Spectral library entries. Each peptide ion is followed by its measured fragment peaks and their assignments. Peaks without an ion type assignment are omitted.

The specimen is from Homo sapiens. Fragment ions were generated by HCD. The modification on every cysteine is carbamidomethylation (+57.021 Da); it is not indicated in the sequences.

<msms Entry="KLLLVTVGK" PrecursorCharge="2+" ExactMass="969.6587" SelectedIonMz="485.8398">
<mz>129.103 130.087 147.114 183.114 186.125 199.181 201.125 204.135 224.177 225.163 227.176 242.187 303.204 326.245 337.259 340.261 404.252 427.294 468.357 477.328 503.321 616.409 668.469 729.491 842.577</mz>
<relInt>100.0 7.2 12.4 2.8 4.7 3.7 3.9 32.5 5.5 10.7 13.8 6.0 19.5 3.4 3.4 3.9 31.3 6.1 3.6 14.9 20.0 31.2 6.3 55.8 34.4</relInt>
<label>"y(1)-H2O" "y(1)-NH3" "y(1)" "int VT-H2O" "y(2)-H2O" "int LL-CO" "int VT" "y(2)" "b(2)-H2O" "b(2)-NH3" "int LL" "b(2)" "y(3)" "int LLV" "b(3)-H2O" "int LLL" "y(4)" "int LLVT" "b(4)" "parent-NH3++" "y(5)" "y(6)" "b(6)" "y(7)" "y(8)"</label>
</msms>
How sure: very high

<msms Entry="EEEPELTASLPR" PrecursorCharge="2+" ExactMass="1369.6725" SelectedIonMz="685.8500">
<mz>175.120 201.126 227.104 231.100 241.084 259.095 272.174 340.189 385.261 388.134 441.238 472.294 483.279 492.284 543.329 644.379 757.462 886.501 983.562</mz>
<relInt>5.7 4.7 34.4 7.0 24.5 25.7 7.1 9.1 6.0 5.5 5.8 11.2 7.8 32.3 25.2 55.8 40.3 12.2 100.0</relInt>
<label>"y(1)" "int SL" "int EP" "a(2)" "b(2)-H2O" "b(2)" "y(2)" "int PEL" "y(3)" "b(3)" "int PELT" "y(4)" "y(9)-H2O++" "y(9)++" "y(5)" "y(6)" "y(7)" "y(8)" "y(9)"</label>
</msms>
How sure: very high

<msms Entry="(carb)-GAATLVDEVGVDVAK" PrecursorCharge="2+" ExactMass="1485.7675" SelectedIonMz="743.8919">
<mz>129.102 130.086 144.077 147.113 155.082 157.097 172.072 173.092 187.145 200.140 201.124 215.103 215.114 215.139 218.150 226.119 243.109 244.129 245.076 272.124 314.172 316.162 317.218 326.146 344.158 371.193 385.211 401.167 432.245 439.230 443.215 457.241 531.315 538.299 556.310 588.335 687.404 798.436 816.449 931.473 1030.541 1143.627 1244.668</mz>
<relInt>8.7 5.5 7.1 12.6 4.2 3.8 37.0 7.4 4.9 3.6 3.5 5.5 7.1 7.4 16.2 7.6 40.1 4.2 5.3 8.5 3.3 4.7 13.1 100.0 33.9 18.8 3.3 7.9 25.6 48.9 3.5 13.3 7.5 3.2 7.8 35.2 18.1 6.1 10.5 39.2 39.9 13.6 8.1</relInt>
<label>"y(1)-H2O" "y(1)-NH3" "a(2)" "y(1)" "int AT-H2O" "int VG" "b(2)" "int AT" "int TL-CO" "y(2)-H2O" "y(2)-NH3" "int VD" "a(3)" "int TL" "y(2)" "int AAT-H2O" "b(3)" "int AAT" "int DE" "int GVD" "int VDV" "a(4)" "y(3)" "b(4)-H2O" "b(4)" "int VGVD" "int EVGV" "int DEVG" "y(4)" "b(5)-H2O" "int VDEV" "b(5)" "y(5)" "b(6)-H2O" "b(6)" "y(6)" "y(7)" "y(8)-H2O" "y(8)" "y(9)" "y(10)" "y(11)" "y(12)"</label>
</msms>
How sure: very high

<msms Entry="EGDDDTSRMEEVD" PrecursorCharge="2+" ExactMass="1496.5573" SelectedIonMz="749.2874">
<mz>102.055 104.053 134.045 169.061 187.071 201.123 211.108 229.118 233.113 259.092 261.090 284.087 302.098 344.145 362.156 390.133 399.114 417.125 514.142 532.154 559.706 568.712 624.228 633.230 682.767 778.340 858.324 865.373 876.332 966.421 979.374 989.364 1007.371 1081.444 1118.405 1136.417 1196.473 1247.448 1265.459 1311.501</mz>
<relInt>73.5 14.7 48.2 20.4 14.6 18.2 7.0 18.2 97.0 25.6 8.9 29.9 8.2 7.6 9.4 13.7 21.0 9.1 14.2 9.6 11.2 27.6 23.8 65.8 8.8 8.4 28.3 28.1 9.3 22.0 8.4 22.2 14.3 21.6 43.2 39.7 14.7 86.0 100.0 9.2</relInt>
<label>"a(1)" "Imm-M" "y(1)" "b(2)-H2O" "b(2)" "int EV-CO" "int EV-H2O" "int EV" "y(2)" "int EE" "int ME" "b(3)-H2O" "b(3)" "y(3)-H2O" "y(3)" "int MEE" "b(4)-H2O" "b(4)" "b(5)-H2O" "b(5)" "b(10)-H2O++" "b(10)++" "b(11)-H2O++" "b(11)++" "b(12)++" "y(6)" "b(8)-H2O" "y(7)" "b(8)" "y(8)" "a(9)" "b(9)-H2O" "b(9)" "y(9)" "b(10)-H2O" "b(10)" "y(10)" "b(11)-H2O" "b(11)" "y(11)"</label>
</msms>
How sure: very high